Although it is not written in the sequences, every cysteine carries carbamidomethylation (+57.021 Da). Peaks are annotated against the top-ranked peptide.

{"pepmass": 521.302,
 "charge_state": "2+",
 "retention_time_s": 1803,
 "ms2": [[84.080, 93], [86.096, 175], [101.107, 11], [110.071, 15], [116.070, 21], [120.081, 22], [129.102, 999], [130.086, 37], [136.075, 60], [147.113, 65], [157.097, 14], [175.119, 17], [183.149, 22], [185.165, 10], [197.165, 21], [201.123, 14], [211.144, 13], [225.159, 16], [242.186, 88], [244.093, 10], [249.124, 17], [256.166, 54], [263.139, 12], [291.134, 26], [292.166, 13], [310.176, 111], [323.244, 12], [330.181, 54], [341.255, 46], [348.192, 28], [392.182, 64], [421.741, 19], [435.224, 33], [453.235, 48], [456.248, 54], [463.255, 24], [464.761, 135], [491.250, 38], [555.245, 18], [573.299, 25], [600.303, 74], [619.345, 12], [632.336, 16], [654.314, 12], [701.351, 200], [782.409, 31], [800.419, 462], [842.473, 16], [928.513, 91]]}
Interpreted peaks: y1-H2O at 129.102, y6 at 800.419, y5 at 701.351, imm. L/I at 86.096, y7 2+ at 464.761, y2 at 310.176, imm. K-NH3 at 84.080, y7 at 928.513, b2 at 242.186, y4 at 600.303, y1 at 147.113, internal-TFE(me) at 392.182, imm. Y at 136.075, y7-NH3 2+ at 456.248, internal-VTF-H2O at 330.181, y3 at 453.235, b3 at 341.255, internal-VTFE(me) at 491.250, y1-NH3 at 130.086, y3-H2O at 435.224, y6-H2O at 782.409, internal-VTF at 348.192, internal-FE(me) at 291.134, imm. F at 120.081, internal-TFE(me)Y at 555.245, internal-TF at 249.124, b2-NH3 at 225.159, internal-VT at 201.123, y2-H2O at 292.166, b3-H2O at 323.244, internal-FE(me)-CO at 263.139, imm. K at 101.107
Likeliest peptide: IKVTFE(me)YK, probability 0.90
Mods: methylation on E6
Formula: C51H80N10O13
Matched intensity: 91%
Bond coverage: 7 of 7
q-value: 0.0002
Source protein: DUF4595 domain-containing protein (CTM50_11115, A0A2D3NDL1)
Protein's organism: Prevotella intermedia
Precursor neutral mass: 1040.589 Da
Residues the ladder does not order: none

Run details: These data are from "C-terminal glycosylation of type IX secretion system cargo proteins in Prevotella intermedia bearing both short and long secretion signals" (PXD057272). organism=Prevotella intermedia ATCC 25611 = DSM 20706. Experimental condition: strain: ATCC 25611; medium: brain-heart infusion and tryptic soy broth with hemin, vitamin K and cysteine; time: 24 h growth. Digested with trypsin. Instrument of acquisition: Orbitrap Fusion Lumos.